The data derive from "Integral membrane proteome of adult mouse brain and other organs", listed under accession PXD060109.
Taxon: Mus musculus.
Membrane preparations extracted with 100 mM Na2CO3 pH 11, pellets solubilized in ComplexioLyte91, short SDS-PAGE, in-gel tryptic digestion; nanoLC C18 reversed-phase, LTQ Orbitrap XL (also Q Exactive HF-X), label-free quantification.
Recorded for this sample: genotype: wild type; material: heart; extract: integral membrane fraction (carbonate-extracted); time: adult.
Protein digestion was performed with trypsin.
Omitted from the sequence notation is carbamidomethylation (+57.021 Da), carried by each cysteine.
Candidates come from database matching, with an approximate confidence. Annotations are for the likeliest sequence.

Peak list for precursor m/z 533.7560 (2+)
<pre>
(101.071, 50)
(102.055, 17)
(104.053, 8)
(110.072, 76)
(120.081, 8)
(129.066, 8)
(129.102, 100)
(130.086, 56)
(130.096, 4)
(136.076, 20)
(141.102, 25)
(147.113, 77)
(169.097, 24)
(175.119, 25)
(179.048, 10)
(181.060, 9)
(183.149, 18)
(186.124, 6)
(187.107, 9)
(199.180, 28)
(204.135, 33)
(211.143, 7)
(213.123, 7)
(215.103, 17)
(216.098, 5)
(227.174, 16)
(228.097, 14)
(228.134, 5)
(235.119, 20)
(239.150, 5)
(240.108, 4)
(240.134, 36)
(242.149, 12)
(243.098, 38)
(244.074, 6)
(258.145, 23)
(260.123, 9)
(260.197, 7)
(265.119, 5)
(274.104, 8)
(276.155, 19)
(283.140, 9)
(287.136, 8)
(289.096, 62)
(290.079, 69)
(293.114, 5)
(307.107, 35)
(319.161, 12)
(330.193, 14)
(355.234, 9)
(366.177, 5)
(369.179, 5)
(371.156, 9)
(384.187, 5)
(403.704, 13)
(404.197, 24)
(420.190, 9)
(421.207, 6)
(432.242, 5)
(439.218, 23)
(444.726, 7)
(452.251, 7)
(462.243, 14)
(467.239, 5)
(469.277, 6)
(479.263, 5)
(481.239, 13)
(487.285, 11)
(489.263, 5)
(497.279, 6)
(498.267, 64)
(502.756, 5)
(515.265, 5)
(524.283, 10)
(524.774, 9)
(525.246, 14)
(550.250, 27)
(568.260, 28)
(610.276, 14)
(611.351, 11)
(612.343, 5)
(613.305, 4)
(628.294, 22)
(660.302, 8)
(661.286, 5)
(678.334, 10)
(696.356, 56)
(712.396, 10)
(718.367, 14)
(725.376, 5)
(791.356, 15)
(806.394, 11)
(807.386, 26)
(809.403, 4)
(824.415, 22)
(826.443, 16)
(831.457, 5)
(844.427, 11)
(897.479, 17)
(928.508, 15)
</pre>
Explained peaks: 147.113 is y1+ +K, 276.155 is y2+ +E, 439.218 is y3+ +Y, 568.260 is y4+ +E, 696.356 is y5+ +K, 824.415 is y6+ +Q, 462.243 is y7++ +V, 243.098 is b2+ +(fo)-DV, 371.156 is b3+ +Q, 628.294 is b5+ +KE, 791.356 is b6+ +Y, 129.102 is y1-H2O+, 130.086 is y1-NH3+, 258.145 is y2-H2O+, 421.207 is y3-H2O+, 550.250 is y4-H2O+, 807.386 is y6-NH3+, 403.704 is y6-H2O++, 404.197 is y6-NH3++, 481.239 is b4-H2O+, 215.103 is a2+, 525.246 is precursor-NH3++, 101.071 is immonium Q, 102.055 is immonium E, 136.076 is immonium Y
Interpretation: (fo)-DVQKEYEK - 0.90
PTMs: formylation on the N-terminus | Formula: C46H71N11O18 | Monoisotopic mass: 1065.4979 Da | Precursor error: -0.4 ppm | Intensity explained: 42% | Organism: Mus musculus | Neutral mass: 1065.497 Da | Order not fixed by the main ion series: none